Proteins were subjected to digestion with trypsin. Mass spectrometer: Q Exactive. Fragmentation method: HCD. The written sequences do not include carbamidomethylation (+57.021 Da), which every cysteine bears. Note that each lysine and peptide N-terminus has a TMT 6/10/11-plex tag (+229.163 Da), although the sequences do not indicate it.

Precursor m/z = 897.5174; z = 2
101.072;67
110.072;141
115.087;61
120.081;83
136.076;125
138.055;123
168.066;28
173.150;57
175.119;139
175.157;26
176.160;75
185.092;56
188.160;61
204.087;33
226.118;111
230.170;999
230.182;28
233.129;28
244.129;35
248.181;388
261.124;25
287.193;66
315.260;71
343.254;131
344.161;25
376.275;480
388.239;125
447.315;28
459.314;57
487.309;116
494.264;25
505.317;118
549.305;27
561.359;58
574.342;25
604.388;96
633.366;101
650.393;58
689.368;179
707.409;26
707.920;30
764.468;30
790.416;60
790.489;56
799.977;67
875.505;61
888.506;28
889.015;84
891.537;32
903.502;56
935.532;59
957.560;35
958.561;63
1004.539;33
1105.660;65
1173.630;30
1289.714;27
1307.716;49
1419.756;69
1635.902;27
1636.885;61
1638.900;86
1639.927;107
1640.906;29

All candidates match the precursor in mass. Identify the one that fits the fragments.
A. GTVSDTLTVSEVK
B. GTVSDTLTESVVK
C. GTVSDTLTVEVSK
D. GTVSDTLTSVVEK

The answer is D, GTVSDTLTSVVEK. The matched b and y ions number 14 for A, 13 for B, 13 for C and 16 for D.

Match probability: 99%
Assigned peaks: 230.170 = cleaved tag | 287.193 = b1 | 376.275 = y1 | 388.239 = b2 | 459.314 = a3 | 487.309 = b3 | 505.317 = y2 | 574.342 = b4 | 604.388 = y3 | 689.368 = b5 | 790.416 = b6 | 790.489 = y5 | 875.505 = a7 | 888.506 = prec-H2O²⁺ | 889.015 = prec-NH3²⁺ | 891.537 = y6 | 903.502 = b7 | 1004.539 = b8 | 1105.660 = y8 | 1289.714 = b11 | 1307.716 = y10